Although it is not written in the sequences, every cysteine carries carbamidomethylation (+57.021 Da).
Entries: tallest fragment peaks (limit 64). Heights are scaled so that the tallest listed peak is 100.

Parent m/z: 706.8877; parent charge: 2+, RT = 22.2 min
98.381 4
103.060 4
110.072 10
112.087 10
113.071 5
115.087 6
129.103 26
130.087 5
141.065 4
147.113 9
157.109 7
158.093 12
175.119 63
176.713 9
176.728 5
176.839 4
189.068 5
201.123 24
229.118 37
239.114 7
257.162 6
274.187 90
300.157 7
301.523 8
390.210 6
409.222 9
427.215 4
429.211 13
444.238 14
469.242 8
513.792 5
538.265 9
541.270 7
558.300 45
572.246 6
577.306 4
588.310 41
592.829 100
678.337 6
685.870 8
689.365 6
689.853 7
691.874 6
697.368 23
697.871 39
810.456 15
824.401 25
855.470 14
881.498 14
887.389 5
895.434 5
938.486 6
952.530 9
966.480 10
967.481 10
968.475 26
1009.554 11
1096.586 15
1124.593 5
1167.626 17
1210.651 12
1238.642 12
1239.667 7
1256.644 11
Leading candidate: VEASGAALRPASGAR
Posterior probability: 0.99
Modified residues: none
Matched intensity: 53%
From protein: Type VII secretion protein EccE (eccE, A0ABY6ICL6)
Position in protein: 169-183
Species: Streptomyces peucetius
Order taken from the database: V1-E2, G5-R9, S12-G13
Assigned peaks:
* 112.087 = immonium R-NH3
* 157.109 = y1-H2O
* 158.093 = y1-NH3
* 175.119 = y1
* 201.123 = a2
* 229.118 = b2
* 300.157 = b3
* 390.210 = y4
* 513.792 = y11(2+)
* 541.270 = y6-NH3
* 558.300 = y6
* 592.829 = y13(2+)
* 697.368 = y7-NH3
* 697.871 = parent-H2O(2+)
* 810.456 = y8-NH3
* 855.470 = b9
* 881.498 = y9-NH3
* 952.530 = b10
* 1009.554 = y11-NH3
* 1096.586 = y12-NH3
* 1167.626 = b13
* 1210.651 = a14
* 1238.642 = b14

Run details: The sample material stems from Streptomyces peucetius subsp. caesius. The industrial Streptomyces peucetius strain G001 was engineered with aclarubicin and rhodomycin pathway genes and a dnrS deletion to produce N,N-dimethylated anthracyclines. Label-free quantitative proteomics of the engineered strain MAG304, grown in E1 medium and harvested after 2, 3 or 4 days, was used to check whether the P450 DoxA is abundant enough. Proteins were subjected to digestion with trypsin. Mass spectrometer: Q Exactive HF. Fragmentation method: HCD.